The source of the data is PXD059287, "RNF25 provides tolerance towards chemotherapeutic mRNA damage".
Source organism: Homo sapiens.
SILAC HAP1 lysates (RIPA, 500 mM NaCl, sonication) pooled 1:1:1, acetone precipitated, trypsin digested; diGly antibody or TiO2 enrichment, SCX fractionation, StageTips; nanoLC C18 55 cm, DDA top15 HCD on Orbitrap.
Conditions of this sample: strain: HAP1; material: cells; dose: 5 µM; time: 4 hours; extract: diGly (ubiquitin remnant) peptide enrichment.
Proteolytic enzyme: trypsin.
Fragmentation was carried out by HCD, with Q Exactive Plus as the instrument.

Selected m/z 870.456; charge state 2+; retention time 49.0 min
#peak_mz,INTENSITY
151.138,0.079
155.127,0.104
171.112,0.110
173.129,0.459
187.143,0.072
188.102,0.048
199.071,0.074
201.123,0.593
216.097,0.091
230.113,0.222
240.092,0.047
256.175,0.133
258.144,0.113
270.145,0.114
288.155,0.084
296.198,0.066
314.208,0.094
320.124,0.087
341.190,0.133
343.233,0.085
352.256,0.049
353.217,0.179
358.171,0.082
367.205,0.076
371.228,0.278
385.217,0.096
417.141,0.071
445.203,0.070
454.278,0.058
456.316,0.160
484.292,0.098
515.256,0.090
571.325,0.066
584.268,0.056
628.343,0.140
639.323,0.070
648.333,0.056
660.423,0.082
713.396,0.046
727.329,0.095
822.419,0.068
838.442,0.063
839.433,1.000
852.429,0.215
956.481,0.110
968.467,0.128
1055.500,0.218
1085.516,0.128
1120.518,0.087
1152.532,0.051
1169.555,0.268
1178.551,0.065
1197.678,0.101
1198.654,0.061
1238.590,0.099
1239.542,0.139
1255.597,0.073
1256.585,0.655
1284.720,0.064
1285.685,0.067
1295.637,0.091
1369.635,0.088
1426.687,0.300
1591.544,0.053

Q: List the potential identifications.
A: SLLGLSNSEPNGSVETK[Label:13C(6)15N(2)] (90%)

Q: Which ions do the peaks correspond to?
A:
839.433	y8
1256.585	y12
201.123	b2
173.129	a2
1426.687	y14
371.228	b4
1169.555	y11
1055.500	y10
353.217	b4-H2O
628.343	y6
1239.542	y12-NH3
256.175	y2
968.467	y9
258.144	internal GLS
171.112	internal LG
155.127	y1
1238.590	b13-H2O
484.292	y4
385.217	y3
314.208	b3
343.233	a4
358.171	internal NGSV
367.205	y3-H2O
822.419	y8-NH3
296.198	b3-H2O
571.325	y5
584.268	internal PNGSVE

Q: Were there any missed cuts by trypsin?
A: No, none.

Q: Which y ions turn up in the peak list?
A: y1, y2, y3, y4, y5, y6, y8, y9, y10, y11, y12 and y14.

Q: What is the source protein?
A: Striatin-3 (STRN3, Q13033), residues 202 to 218.